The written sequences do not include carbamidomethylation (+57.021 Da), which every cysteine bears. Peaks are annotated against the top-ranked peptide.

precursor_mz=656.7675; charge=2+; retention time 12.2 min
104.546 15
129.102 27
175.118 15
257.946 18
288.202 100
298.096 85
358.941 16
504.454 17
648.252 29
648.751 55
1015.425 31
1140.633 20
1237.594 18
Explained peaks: y1 +R (175.12), y2 +L (288.20), y9 (1015.43), b2 +CH (298.10), precursor-NH3^2+ (648.25)
Proposed sequence: CHNCGHGSDLR (prob. 90%)
Matched intensity: 58% | Observed mass: 1311.520 Da

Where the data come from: This one is from Musa AAB Group. Experimental condition: material: fruit pulp; extract: phenol extraction, ammonium acetate precipitation, tryptic digest. Digested with trypsin. The peptides were measured on Q Exactive.